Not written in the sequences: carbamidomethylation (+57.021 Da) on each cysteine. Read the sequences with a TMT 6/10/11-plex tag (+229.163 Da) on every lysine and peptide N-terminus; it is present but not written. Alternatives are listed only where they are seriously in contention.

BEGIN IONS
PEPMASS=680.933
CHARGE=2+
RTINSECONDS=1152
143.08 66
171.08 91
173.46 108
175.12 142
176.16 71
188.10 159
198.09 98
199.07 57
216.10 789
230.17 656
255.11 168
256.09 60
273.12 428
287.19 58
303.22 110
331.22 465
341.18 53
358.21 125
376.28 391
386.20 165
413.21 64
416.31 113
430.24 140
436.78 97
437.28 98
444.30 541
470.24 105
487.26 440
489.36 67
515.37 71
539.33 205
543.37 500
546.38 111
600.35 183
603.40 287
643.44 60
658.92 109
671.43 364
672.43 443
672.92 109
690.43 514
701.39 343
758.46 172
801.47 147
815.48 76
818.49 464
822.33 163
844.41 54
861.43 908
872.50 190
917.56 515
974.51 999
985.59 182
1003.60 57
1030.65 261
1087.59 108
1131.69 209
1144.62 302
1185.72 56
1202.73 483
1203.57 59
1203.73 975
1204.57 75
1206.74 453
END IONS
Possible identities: {"TIVQSGGIK": "very high"}
Modified residues: only the fixed ones
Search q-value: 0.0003
Protein: Rap1 GTPase-GDP dissociation stimulator 1 (RAP1GDS1, P52306)
Residues: 485-493
Observed mass: 1359.851 Da
Marked peaks:
230.17 cleaved tag
255.11 int QSG-18
273.12 int QSG
303.22 a1
331.22 b1
376.28 y1
416.31 a2
444.30 b2
489.36 y2
515.37 a3
543.37 b3
546.38 y3
603.40 y4
643.44 a4
671.43 b4
690.43 y5
758.46 b5
801.47 y6-17
815.48 b6
818.49 y6
872.50 b7
917.56 y7
985.59 b8
1030.65 y8

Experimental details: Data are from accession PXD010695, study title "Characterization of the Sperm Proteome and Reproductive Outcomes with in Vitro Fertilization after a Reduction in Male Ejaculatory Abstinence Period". Species: Homo sapiens. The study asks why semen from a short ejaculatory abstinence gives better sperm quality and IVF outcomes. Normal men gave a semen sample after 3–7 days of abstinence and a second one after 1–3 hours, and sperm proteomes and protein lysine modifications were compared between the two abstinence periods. The sample: material: sperm from semen; clinical group: normal. Cleaved with trypsin. MS instrument: Orbitrap Fusion | fragmentation: HCD.